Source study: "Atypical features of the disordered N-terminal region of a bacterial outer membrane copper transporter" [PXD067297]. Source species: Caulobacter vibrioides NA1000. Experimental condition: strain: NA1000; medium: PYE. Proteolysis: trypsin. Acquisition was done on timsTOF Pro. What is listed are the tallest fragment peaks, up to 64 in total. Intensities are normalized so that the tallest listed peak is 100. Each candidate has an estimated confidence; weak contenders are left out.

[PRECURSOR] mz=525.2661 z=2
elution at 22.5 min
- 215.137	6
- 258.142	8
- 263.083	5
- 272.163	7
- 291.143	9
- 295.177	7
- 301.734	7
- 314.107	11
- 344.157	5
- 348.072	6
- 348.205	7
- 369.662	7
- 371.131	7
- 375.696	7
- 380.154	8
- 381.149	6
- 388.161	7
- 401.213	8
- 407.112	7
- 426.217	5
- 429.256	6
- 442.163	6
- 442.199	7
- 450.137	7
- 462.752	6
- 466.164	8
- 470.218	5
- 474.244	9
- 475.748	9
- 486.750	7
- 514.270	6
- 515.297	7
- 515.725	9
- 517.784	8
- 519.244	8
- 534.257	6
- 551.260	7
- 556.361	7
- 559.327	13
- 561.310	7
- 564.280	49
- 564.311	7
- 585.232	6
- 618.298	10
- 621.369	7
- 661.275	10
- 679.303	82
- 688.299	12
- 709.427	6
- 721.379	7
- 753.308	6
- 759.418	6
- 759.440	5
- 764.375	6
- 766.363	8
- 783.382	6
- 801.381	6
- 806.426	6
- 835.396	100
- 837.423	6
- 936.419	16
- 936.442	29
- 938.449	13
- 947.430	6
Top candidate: LTGVDYPER [99%]
PTMs: none
Molecular formula: C46H72N12O16
Precursor mass error: -1.2 ppm
Explained intensity: 40%
Bond coverage: 6 of 8
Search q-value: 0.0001
Protein: NADH-quinone oxidoreductase subunit C (nuoC, Q9A6X2)
Location: 59-67
Protein's organism: Caulobacter vibrioides
Explained peaks:
b2: 215.137
b3: 272.163
y3: 401.213
y4: 564.280
y5: 679.303
y7: 835.396
y8: 936.442